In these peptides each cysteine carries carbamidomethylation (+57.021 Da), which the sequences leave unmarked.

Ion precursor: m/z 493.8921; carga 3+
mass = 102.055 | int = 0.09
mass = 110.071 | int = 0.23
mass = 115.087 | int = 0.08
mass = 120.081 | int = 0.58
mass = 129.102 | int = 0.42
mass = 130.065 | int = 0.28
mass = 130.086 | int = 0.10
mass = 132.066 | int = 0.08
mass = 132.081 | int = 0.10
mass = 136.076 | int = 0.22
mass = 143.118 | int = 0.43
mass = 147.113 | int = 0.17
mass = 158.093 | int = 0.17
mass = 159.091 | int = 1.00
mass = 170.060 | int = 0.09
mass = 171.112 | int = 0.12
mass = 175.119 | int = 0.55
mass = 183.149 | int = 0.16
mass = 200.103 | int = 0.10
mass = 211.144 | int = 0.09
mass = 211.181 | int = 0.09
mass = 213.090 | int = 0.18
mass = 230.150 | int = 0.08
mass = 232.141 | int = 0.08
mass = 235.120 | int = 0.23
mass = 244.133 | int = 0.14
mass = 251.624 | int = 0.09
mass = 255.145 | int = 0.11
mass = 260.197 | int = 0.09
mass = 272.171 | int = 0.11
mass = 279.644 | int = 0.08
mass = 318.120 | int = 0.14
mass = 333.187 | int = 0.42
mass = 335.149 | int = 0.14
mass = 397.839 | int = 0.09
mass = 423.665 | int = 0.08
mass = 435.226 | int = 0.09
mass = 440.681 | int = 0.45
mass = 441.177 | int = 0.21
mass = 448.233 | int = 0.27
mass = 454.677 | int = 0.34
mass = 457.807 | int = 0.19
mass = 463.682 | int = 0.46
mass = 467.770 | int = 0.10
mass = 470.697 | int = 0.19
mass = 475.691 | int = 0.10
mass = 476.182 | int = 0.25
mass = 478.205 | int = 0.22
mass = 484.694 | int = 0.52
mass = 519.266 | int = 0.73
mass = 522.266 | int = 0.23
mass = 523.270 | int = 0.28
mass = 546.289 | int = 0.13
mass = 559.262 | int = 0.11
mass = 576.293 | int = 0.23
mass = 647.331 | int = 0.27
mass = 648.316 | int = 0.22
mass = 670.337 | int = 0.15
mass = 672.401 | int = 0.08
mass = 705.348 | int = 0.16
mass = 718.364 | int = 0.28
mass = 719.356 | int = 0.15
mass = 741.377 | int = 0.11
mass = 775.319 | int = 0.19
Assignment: KSDSQNDWWTGR [90%]
Mods: none; Molecular formula: C63H90N20O22; Calculated mass: 1478.6539 Da; Precursor mass error: +0.4 ppm; Backbone bonds with an ion: 5 of 11; Order not fixed by the main ion series: K1-D7
Matched peaks: y(1)-NH3 (158.09); imm W (159.09); y(1) (175.12); y(2) (232.14); y(4)-NH3²⁺ (251.62); y(3) (333.19); y(4) (519.27); y(5) (705.35); b(7) (775.32)

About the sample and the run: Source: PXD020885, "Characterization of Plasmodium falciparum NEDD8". Species sampled: Saccharomyces cerevisiae. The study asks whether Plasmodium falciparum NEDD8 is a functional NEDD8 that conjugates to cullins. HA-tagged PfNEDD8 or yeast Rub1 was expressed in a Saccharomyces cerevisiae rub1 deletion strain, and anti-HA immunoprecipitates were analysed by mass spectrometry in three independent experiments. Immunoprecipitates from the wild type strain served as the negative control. Experimental condition: strain: BY4741; material: anti-HA immunoprecipitate of cell lysate; genotype: rub1 deletion expressing HA-tagged P. falciparum NEDD8; treatment: anti-HA immunoprecipitation; medium: YPD; extract: in-gel tryptic digest. Digestion was done with trypsin. Mass spectrometer: Q Exactive HF. Fragmentation method: HCD.